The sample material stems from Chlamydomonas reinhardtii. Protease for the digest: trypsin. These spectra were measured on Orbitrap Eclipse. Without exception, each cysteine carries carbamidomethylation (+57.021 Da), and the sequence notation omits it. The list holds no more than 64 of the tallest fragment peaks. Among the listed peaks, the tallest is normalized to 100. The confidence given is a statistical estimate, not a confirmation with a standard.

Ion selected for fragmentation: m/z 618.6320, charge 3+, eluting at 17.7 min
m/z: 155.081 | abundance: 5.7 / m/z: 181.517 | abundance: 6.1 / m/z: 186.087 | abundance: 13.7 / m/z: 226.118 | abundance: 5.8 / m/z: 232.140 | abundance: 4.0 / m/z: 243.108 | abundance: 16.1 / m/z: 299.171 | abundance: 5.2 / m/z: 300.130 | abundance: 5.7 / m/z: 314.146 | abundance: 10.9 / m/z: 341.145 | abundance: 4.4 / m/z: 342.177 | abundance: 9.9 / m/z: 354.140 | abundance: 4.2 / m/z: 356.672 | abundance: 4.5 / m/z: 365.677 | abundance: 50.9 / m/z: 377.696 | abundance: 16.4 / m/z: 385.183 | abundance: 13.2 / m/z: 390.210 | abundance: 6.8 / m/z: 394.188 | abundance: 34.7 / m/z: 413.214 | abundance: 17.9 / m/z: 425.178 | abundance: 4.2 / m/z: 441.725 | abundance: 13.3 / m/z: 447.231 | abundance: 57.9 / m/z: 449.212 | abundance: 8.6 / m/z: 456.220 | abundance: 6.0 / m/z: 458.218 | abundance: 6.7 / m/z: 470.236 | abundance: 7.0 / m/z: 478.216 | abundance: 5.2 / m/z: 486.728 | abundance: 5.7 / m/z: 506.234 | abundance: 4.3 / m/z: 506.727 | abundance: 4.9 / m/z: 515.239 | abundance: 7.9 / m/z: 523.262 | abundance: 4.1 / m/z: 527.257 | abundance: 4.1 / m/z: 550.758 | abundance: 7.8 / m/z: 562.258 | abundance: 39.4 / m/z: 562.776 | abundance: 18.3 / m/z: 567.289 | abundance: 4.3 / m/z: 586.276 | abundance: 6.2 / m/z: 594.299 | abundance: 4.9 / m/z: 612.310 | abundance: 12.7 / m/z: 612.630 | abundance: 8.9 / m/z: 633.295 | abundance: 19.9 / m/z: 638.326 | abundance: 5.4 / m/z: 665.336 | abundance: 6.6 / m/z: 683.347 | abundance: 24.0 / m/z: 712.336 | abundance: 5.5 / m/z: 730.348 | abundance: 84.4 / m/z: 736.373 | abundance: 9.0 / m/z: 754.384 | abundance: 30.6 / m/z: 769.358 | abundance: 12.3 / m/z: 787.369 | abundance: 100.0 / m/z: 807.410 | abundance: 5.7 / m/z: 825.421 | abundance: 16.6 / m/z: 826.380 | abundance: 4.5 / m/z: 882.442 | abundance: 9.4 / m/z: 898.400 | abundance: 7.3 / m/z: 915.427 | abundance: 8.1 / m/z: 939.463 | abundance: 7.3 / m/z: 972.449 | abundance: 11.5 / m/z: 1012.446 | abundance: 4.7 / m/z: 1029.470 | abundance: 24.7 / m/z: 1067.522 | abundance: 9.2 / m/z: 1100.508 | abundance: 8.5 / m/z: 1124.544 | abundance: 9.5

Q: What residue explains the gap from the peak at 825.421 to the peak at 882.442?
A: The interval measures 57.021 and matches glycine (G), residue mass 57.021.

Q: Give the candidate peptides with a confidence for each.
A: LGQGGGAAAAAGGQGPADGGTGR 0.99

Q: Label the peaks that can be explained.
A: 155.081 internal-GP, 186.087 internal-GQ, 226.118 internal-GPA, 232.140 y(2), 243.108 internal-GQG, 299.171 b(3), 300.130 internal-GQGG, 314.146 internal-AGGQ, 341.145 internal-GPAD, 356.672 y(8)-H2O^2+, 365.677 y(8)^2+, 385.183 y(9)-H2O^2+, 390.210 y(4), 394.188 y(9)^2+, 413.214 b(5), 447.231 y(5), 449.212 y(10)-H2O^2+, 458.218 y(10)^2+, 470.236 b(6), 478.216 y(11)-NH3^2+, 486.728 y(11)^2+, 506.234 y(12)-H2O^2+, 506.727 y(12)-NH3^2+, 515.239 y(12)^2+, 523.262 b(7)-H2O, 550.758 y(13)^2+, 562.258 y(6), 586.276 y(14)^2+, 594.299 b(8)-H2O, 612.310 b(8), 612.630 p-H2O^3+, 633.295 y(7), 665.336 b(9)-H2O, 683.347 b(9), 712.336 y(8)-H2O, 730.348 y(8), 736.373 b(10)-H2O, 754.384 b(10), 769.358 y(9)-H2O, 787.369 y(9), 807.410 b(11)-H2O, 825.421 b(11), 882.442 b(12), 898.400 y(10)-NH3, 915.427 y(10), 939.463 b(13), 972.449 y(11), 1012.446 y(12)-NH3, 1029.470 y(12), 1067.522 b(14), 1100.508 y(13), 1124.544 b(15)

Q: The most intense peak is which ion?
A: Assignment for m/z 787.369: y(9), i.e. the last 9 residues (GPADGGTGR), charge 1+.

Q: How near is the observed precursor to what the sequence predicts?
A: We calculate m/z 618.6331, so the error is -1.8 ppm.

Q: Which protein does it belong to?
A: MYND-type domain-containing protein (CHLRE_08g380350v5, A0A2K3DHZ9), residues 480 to 502.